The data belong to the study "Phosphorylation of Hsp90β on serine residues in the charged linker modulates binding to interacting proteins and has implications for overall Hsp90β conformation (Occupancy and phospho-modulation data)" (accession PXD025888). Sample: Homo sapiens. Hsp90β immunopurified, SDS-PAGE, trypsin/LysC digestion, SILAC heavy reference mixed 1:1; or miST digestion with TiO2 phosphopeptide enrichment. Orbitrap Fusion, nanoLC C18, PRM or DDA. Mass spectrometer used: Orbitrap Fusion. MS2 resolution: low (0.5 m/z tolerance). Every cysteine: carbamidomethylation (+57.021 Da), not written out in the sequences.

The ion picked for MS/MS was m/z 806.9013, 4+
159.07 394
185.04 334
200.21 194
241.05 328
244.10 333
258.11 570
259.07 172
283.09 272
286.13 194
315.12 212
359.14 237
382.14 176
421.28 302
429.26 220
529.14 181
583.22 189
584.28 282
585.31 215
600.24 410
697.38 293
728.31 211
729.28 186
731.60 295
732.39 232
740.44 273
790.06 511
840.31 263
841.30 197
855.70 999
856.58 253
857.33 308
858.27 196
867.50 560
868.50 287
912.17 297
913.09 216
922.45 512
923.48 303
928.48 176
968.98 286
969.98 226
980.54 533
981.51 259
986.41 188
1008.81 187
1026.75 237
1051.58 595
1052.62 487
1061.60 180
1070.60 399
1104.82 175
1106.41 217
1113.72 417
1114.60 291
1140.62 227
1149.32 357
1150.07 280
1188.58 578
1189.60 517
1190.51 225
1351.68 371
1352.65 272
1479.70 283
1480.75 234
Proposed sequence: WVNEAQEAASSDNIMVQYHALGLLYHVR[+10.0083]
Estimated confidence: 0.99
Error: +0.4 ppm
Matched intensity: 66%
Bonds covered: 21 of 27
Protein match: Coatomer subunit gamma-1 (COPG1, Q9Y678)
Position in protein: 177-204
Taxon: Homo sapiens
Residues whose order the peaks leave open: W1-V2, N3-E4, M15-V16, G22-L23, H26-V27
Peak identities:
159.07,immonium W
185.04,y1
258.11,a2
286.13,b2
382.14,b3-H2O
421.28,y3
429.26,b7 2+
529.14,b4
583.22,b5-NH3
584.28,y4
600.24,b5
697.38,y5
728.31,b6
740.44,y12 2+
790.06,y13 2+ or y21 3+
840.31,b7-NH3
855.70,y14 2+
857.33,b7
858.27,b7 13C
867.50,y7
868.50,y7 13C
912.17,y15 2+
928.48,b17-H2O 2+ or b8
968.98,y16 2+
980.54,y8
981.51,y8 13C
1026.75,y17 2+
1051.58,y9
1052.62,y9 13C
1113.72,y19 2+
1149.32,y20 2+
1188.58,y10
1189.60,y10 13C
1351.68,y11
1352.65,y11 13C
1479.70,y12
1480.75,y12 13C